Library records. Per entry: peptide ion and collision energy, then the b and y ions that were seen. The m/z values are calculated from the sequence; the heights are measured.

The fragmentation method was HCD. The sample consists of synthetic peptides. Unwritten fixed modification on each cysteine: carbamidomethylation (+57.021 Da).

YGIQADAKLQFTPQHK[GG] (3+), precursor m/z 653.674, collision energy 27
{221.092, 28} [b2]
{261.156, 18} [y1]
{312.167, 4} [y4(2+)]
{334.176, 15} [b3]
{398.215, 21} [y2]
{462.235, 11} [b4]
{533.272, 8} [b5]
{623.326, 60} [y4]
{656.362, 19} [y10(2+)]
{713.875, 32} [y11(2+)]
{724.374, 24} [y5]
{749.394, 100} [y12(2+)]
{813.423, 80} [y13(2+)]
{869.965, 10} [y14(2+)]
{871.442, 22} [y6]
{898.476, 51} [y15(2+)]
{999.501, 9} [y7]
{1112.585, 19} [y8]

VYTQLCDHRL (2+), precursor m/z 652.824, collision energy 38
{132.102, 4} [y1]
{263.139, 24} [b2]
{288.203, 7} [y2]
{364.187, 5} [b3]
{425.262, 100} [y3]
{521.759, 4} [y8(2+)]
{540.289, 11} [y4]
{700.320, 38} [y5]
{813.404, 42} [y6]
{941.462, 13} [y7]
{1042.510, 32} [y8]
{1205.573, 6} [y9]

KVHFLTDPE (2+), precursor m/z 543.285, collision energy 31
{148.060, 9} [y1]
{228.171, 1} [b2]
{245.113, 100} [y2]
{360.140, 8} [y3]
{365.230, 8} [b3]
{421.232, 9} [b7(2+)]
{469.758, 8} [b8(2+)]
{512.298, 6} [b4]
{625.382, 6} [b5]
{726.430, 5} [b6]
{841.457, 34} [b7]

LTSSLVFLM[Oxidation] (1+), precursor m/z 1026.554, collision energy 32
{166.053, 100} [y1]
{215.139, 18} [b2]
{279.137, 82} [y2]
{389.203, 37} [b4]
{426.206, 53} [y3]
{502.287, 37} [b5]
{525.274, 27} [y4]
{601.356, 19} [b6]
{748.424, 12} [b7]

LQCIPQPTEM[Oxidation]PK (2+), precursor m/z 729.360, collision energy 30
{242.150, 32} [b2]
{244.166, 3} [y2]
{391.201, 4} [y3]
{402.181, 56} [b3]
{472.231, 7} [y8(2+)]
{515.265, 6} [b4]
{718.344, 24} [y6]
{846.403, 2} [y7]
{943.455, 100} [y8]
{1056.539, 8} [y9]
{1216.570, 15} [y10]

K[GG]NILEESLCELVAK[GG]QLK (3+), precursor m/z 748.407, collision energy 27
{147.113, 16} [y1]
{260.197, 8} [y2]
{351.219, 2} [y5(2+)]
{357.188, 6} [b2]
{388.255, 14} [y3]
{400.753, 8} [y6(2+)]
{457.295, 9} [y7(2+)]
{464.740, 5} [b7(2+)]
{470.272, 18} [b3]
{521.282, 4} [b8(2+)]
{521.816, 4} [y8(2+)]
{583.356, 15} [b4]
{601.298, 10} [b9(2+)]
{601.832, 23} [y9(2+)]
{630.393, 37} [y4]
{658.374, 7} [y10(2+)]
{665.819, 33} [b10(2+)]
{701.430, 100} [y5]
{701.890, 6} [y11(2+)]
{712.399, 14} [b5]
{722.361, 16} [b11(2+)]
{766.411, 6} [y12(2+)]
{771.895, 7} [b12(2+)]
{800.499, 82} [y6]
{807.414, 3} [b13(2+)]
{830.932, 10} [y13(2+)]
{841.441, 16} [b6]
{887.474, 18} [y14(2+)]
{913.583, 36} [y7]
{928.473, 29} [b7]
{944.016, 10} [y15(2+)]
{992.512, 5} [b15(2+)]
{1001.038, 3} [y16(2+)]
{1041.557, 28} [b8]
{1042.625, 36} [y8]
{1049.054, 8} [b16(2+)]
{1201.588, 7} [b9]
{1202.656, 29} [y9]
{1315.740, 2} [y10]
{1330.631, 18} [b10]
{1402.772, 2} [y11]
{1443.715, 7} [b11]
{1542.783, 3} [b12]
{1613.820, 2} [b13]

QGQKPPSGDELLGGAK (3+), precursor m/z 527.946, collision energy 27
{147.113, 4} [y1]
{186.087, 2} [b2]
{275.171, 1} [y3]
{332.193, 11} [y4]
{445.277, 13} [y5]
{522.272, 100} [y11(2+)]
{558.361, 8} [y6]
{570.798, 13} [y12(2+)]
{634.846, 9} [y13(2+)]
{687.404, 4} [y7]
{698.875, 1} [y14(2+)]
{727.386, 5} [y15(2+)]
{802.430, 2} [y8]
{859.452, 5} [y9]
{946.484, 3} [y10]
{1043.537, 2} [y11]
{1140.589, 2} [y12]

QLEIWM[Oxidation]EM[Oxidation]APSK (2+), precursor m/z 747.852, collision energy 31
{147.113, 21} [y1]
{234.145, 18} [y2]
{242.150, 64} [b2]
{331.198, 100} [y3]
{371.193, 77} [b3]
{402.235, 34} [y4]
{484.277, 16} [b4]
{506.217, 21} [y8(2+)]
{549.270, 24} [y5]
{562.759, 7} [y9(2+)]
{670.356, 7} [b5]
{678.313, 43} [y6]
{825.348, 60} [y7]
{1011.427, 100} [y8]
{1124.511, 29} [y9]
{1253.554, 33} [y10]
{1366.638, 4} [y11]